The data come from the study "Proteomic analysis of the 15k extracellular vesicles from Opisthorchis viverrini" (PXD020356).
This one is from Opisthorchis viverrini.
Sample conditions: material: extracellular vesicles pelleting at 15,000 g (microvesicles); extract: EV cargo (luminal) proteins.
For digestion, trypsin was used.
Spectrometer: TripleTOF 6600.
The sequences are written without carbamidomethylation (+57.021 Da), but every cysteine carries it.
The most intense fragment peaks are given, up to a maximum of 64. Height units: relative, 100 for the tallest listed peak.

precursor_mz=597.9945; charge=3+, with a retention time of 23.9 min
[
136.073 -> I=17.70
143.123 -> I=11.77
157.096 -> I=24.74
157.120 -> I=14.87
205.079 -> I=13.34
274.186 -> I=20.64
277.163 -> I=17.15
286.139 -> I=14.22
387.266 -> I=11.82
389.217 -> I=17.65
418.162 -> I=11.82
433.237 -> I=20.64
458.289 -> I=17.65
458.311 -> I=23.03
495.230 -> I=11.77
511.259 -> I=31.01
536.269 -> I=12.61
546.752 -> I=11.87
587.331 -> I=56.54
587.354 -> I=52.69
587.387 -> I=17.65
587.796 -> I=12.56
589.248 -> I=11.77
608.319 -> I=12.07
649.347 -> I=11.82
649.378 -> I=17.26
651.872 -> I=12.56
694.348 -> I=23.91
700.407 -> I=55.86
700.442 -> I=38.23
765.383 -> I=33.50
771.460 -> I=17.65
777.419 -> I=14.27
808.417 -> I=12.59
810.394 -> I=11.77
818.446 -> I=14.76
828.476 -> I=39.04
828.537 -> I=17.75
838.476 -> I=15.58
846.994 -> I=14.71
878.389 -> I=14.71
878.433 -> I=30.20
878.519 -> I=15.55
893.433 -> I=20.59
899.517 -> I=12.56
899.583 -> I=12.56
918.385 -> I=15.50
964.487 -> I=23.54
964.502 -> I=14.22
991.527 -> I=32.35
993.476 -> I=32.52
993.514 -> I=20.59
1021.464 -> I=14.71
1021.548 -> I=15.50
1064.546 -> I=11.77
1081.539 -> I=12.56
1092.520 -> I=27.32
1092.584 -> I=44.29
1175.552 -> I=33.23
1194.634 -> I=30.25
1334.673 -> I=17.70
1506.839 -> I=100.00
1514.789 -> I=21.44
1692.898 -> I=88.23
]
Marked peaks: 1506.839: y14, 1692.898: y16, 587.354: y5, 700.442: y6, 765.383: b7, 511.259: b10(2+), 157.096: b2, 694.348: b14-H2O(2+), 964.487: b9, 458.311: y4, 274.186: y2, 893.433: b8, 1334.673: b13, 771.460: y7, 818.446: y15(2+), 286.139: b3, 899.517: y9, 387.266: y3
Best candidate: VGEPRPEQAGAIEAIVR - almost certain
PTMs: none
Formula: C77H130N24O25
Explained intensity: 38%
Neutral mass: 1790.962 Da
Residues whose order the peaks leave open: P4-E7, V16-R17